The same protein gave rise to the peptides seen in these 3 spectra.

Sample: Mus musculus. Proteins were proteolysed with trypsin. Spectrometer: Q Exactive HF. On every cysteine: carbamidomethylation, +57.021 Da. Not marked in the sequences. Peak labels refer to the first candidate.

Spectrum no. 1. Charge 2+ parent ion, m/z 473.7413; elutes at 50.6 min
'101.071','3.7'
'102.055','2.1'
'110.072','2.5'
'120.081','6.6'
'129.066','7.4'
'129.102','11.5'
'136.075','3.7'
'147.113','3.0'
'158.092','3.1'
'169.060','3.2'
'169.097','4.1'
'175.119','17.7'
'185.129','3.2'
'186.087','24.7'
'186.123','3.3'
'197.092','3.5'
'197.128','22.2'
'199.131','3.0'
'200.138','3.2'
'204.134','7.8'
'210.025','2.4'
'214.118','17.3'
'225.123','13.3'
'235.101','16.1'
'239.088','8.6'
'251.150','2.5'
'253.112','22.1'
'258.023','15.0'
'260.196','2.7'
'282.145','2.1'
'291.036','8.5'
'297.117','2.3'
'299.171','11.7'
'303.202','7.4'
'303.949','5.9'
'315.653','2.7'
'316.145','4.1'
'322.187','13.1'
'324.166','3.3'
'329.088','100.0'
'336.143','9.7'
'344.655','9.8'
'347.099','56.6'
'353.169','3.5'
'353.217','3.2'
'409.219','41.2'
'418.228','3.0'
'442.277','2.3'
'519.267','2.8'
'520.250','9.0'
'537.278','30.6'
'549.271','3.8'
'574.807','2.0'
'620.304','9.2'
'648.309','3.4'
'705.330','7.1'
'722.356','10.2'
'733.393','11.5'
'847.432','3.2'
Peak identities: 101.07 imm(Q); 120.08 imm(F); 158.09 y1-NH3; 175.12 y1; 197.13 a2; 225.12 b2; 282.15 b3; 299.17 int LGQ; 322.19 y2; 324.17 y5-H2O(2+); 353.17 y6-NH3(2+); 409.22 y3; 418.23 y7(2+); 519.27 y4-H2O; 520.25 b5-H2O; 537.28 y4; 648.31 y5-NH3; 705.33 y6-NH3; 722.36 y6
Matches:
* [Gln->pyro-Glu]-QLGQQSFR - 0.99
Likely interfering peptide: VNLAMDVGK (2+, m/z 473.76): 147.11 y1; 204.13 y2; 214.12 b2; 303.20 y3; 549.27 y5; 620.30 y6; 733.39 y7; 847.43 y8

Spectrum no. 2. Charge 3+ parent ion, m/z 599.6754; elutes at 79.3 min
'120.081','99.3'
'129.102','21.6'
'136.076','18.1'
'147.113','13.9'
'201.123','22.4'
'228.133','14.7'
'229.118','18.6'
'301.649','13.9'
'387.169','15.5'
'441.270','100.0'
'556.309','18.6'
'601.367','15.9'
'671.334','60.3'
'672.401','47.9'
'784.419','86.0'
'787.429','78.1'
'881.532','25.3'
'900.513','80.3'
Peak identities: 129.10 y1-H2O; 147.11 y1; 201.12 a2; 228.13 int NL; 229.12 b2; 601.37 y5; 671.33 b6; 672.40 y6; 784.42 b7; 787.43 y7; 900.51 y8
Matches:
* DLKAENLLLDANLNIK - 0.99

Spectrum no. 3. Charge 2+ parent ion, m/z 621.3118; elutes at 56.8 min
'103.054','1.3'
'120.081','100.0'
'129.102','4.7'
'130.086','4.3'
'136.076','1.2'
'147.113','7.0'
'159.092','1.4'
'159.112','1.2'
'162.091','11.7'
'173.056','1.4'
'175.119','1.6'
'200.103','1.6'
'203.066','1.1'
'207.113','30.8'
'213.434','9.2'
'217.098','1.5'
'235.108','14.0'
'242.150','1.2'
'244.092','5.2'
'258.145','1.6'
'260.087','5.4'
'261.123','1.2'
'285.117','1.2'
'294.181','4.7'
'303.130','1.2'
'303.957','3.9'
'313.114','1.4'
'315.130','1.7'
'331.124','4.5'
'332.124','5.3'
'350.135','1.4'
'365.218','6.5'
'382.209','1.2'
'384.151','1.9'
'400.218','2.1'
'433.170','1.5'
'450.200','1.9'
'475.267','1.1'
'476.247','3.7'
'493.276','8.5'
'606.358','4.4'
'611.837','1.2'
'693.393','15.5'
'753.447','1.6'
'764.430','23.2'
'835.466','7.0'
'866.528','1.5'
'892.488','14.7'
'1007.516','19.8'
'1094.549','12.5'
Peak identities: 120.08 imm(F); 129.10 y1-H2O; 130.09 y1-NH3; 147.11 y1; 173.06 int DG; 200.10 int QA; 203.07 int SD; 207.11 a2; 217.10 b2-H2O; 235.11 b2; 242.15 int IQ; 244.09 int DGA; 260.09 int SDG; 294.18 y2; 315.13 int DGAA; 331.12 int SDGA; 332.12 b3-H2O; 350.14 b3; 365.22 y3; 400.22 int ASIQ; 475.27 y4-H2O; 476.25 y4-NH3; 493.28 y4; 606.36 y5; 693.39 y6; 764.43 y7; 835.47 y8; 892.49 y9; 1007.52 y10; 1094.55 y11
Matches:
* FSDGAASIQAFK - 0.99

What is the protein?
Serine/threonine-protein kinase SIK3 (Sik3, Q6P4S6).

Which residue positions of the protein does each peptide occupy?
DLKAENLLLDANLNIK (188-203), QLGQQSFR (630-637), FSDGAASIQAFK (673-684).

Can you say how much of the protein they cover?
36 out of 1369 residues (3%).